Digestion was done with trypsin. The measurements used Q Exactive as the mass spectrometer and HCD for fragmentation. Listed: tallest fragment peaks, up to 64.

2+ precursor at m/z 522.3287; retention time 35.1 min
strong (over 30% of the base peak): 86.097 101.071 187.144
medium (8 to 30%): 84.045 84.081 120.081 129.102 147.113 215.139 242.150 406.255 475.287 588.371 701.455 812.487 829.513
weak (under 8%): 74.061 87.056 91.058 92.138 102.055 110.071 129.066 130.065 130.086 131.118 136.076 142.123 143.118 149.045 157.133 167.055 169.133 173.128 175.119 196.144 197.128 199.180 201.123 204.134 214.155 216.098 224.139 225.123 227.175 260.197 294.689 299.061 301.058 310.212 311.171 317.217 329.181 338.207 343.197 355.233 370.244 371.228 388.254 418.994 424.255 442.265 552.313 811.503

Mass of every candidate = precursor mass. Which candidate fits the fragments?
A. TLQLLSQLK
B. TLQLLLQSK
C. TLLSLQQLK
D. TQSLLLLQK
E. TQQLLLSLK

TLQLLSQLK, choice A. The matched b and y ions number 10 for A, 8 for B, 5 for C, 2 for D and 2 for E.

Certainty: confident
Ion assignments:
- y1, 147.11
- y2, 260.20
- y3, 388.25
- y4, 475.29
- y5, 588.37
- y5 2+, 294.69
- y6, 701.46
- y7, 829.51
- b2, 215.14
- b3, 343.20
- y1-H2O, 129.10
- y1-NH3, 130.09
- y3-H2O, 370.24
- y3-NH3, 371.23
- y7-H2O, 811.50
- y7-NH3, 812.49
- y7-H2O 2+, 406.26
- b2-H2O, 197.13
- a1, 74.06
- a2, 187.14
- LS-CO internal, 173.13
- LL-CO internal, 199.18
- LS internal, 201.12
- LQ-CO internal, 214.16
- SQ internal, 216.10
- LL internal, 227.18
- LQ internal, 242.15
- LSQ-H2O internal, 311.17
- LSQ internal, 329.18
- LQL internal, 355.23
- QLLS internal, 442.27
- Imm-Q-NH3, 84.05
- Imm-K-NH3, 84.08
- Imm-L/I, 86.10
- Imm-Q, 101.07